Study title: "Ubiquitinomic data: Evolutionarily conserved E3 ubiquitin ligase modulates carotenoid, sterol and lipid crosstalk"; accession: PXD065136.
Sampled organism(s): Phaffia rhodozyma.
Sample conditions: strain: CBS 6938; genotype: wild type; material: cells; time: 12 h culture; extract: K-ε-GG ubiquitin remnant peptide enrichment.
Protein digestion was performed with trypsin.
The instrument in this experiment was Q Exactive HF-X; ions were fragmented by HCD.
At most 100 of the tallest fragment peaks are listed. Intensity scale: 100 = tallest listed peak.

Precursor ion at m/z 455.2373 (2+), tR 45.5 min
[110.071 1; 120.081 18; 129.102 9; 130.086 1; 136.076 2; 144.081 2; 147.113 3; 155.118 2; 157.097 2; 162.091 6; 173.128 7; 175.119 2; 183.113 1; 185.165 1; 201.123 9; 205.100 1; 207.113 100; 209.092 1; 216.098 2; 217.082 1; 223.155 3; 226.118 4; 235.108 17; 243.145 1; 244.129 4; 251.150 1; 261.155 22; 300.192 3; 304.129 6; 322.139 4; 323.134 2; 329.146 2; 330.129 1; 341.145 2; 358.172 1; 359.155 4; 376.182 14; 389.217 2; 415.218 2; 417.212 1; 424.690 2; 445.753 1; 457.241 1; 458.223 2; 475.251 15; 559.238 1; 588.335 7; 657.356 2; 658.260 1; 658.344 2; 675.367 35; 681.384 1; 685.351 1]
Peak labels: 147.113 [y1]; 261.155 [y2]; 376.182 [y3]; 475.251 [y4]; 588.335 [y5]; 675.367 [y6]; 235.108 [b2]; 322.139 [b3]; 129.102 [y1-18]; 130.086 [y1-17]; 243.145 [y2-18]; 244.129 [y2-17]; 358.172 [y3-18]; 359.155 [y3-17]; 457.241 [y4-18]; 458.223 [y4-17]; 657.356 [y6-18]; 658.344 [y6-17]; 304.129 [b3-18]; 417.212 [b4-18]; 207.113 [a2]; 173.128 [int. SL-28]; 183.113 [int. SL-18]; 201.123 [int. SL]; 300.192 [int. SLV]; 329.146 [int. VDN]; 415.218 [int. SLVD]; 120.081 [immonium F]
Proposed peptides:
1. SFSLVDNK	very high, 99%
Mods: none | Elemental formula: C40H64N10O14 | Precursor error: -0.3 ppm | Intensity explained: 86% | Bond coverage: 6 of 7 | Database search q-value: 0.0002 | Species: Phaffia rhodozyma | Measured neutral mass: 908.460 Da | Order not shown by the fragments: S1-F2